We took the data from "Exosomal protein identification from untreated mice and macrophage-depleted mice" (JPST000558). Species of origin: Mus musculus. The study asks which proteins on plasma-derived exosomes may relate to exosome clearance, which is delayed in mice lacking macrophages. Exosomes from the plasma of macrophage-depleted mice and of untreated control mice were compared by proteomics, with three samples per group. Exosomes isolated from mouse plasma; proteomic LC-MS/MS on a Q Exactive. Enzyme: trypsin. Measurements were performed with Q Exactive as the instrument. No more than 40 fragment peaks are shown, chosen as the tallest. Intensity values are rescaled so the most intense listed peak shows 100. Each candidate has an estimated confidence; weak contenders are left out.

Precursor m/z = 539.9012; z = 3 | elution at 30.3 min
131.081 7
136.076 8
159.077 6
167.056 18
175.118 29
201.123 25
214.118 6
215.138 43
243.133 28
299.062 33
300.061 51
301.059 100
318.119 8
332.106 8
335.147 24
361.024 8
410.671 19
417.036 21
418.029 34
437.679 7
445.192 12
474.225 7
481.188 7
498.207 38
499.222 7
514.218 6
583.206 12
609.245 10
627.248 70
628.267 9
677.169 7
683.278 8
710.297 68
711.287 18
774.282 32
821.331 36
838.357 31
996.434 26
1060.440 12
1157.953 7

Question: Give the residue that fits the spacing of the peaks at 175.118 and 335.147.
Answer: Observed 160.029, residue mass 160.031, matched to cysteine (C) with carbamidomethylation.

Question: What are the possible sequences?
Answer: LESDISAQM(+15.99)EYC(+57.02)R 99%

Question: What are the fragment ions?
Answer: 175.118 y1 +R, 335.147 y2 +C(+57.02), 498.207 y3 +Y, 627.248 y4 +E, 774.282 y5 +M(+15.99), 1060.440 y8 +SAQ, 243.133 b2 +LE, 445.192 b4 +SD, 318.119 y2-NH3, 481.188 y3-NH3, 609.245 y4-H2O, 215.138 a2, 332.106 int(ESD), 136.076 Y immonium

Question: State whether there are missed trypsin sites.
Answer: The peptide contains none.

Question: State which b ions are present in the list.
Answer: b2 and b4.

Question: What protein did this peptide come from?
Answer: Fibrinogen beta chain (Fgb, Q8K0E8), residues 202 to 214.

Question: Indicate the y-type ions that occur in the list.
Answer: y1, y2, y3, y4, y5 and y8.